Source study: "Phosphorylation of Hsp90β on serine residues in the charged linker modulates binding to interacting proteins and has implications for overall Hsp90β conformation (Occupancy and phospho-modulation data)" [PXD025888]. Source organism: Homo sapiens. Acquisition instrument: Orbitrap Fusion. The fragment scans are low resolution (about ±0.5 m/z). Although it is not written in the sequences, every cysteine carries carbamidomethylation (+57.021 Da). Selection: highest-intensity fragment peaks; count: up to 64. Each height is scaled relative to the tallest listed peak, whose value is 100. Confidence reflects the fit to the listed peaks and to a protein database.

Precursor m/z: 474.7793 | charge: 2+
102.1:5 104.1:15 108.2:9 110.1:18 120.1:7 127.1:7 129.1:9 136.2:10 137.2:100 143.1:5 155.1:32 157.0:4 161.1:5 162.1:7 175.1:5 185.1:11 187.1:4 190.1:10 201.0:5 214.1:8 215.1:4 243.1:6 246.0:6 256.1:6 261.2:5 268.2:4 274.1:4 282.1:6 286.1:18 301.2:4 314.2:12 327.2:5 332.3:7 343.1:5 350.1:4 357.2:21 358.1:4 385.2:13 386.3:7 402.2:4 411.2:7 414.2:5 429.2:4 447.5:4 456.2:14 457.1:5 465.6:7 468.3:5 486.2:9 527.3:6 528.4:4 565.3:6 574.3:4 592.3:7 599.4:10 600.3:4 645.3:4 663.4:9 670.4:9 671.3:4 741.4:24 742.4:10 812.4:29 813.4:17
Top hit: K[+8.0142]AAALEAMK[+8.0142]
How sure: 99%
PTMs: a heavy SILAC label on K1 and a heavy SILAC label on K9; Elemental formula: C28[13C]12H73N7[15N]4O12S; Monoisotopic mass: 947.5445 Da; Precursor error: -0.5 ppm; Intensity explained: 57%; Backbone bonds with an ion: 8 of 8; Protein's organism: Homo sapiens
Explained peaks: {"104.1": "M immonium", "137.2": "y1-H2O", "155.1": "y1", "190.1": "b2-H2O", "261.2": "b3-H2O", "268.2": "y2-H2O", "286.1": "y2", "350.1": "b4", "357.2": "y3", "358.1": "y3 iso1", "468.3": "y4-H2O", "486.2": "y4", "574.3": "b6-H2O", "592.3": "b6", "599.4": "y5", "600.3": "y5 iso1", "645.3": "b7-H2O", "663.4": "b7", "670.4": "y6", "671.3": "y6 iso1", "741.4": "y7", "742.4": "y7 iso1", "812.4": "y8", "813.4": "y8 iso1"}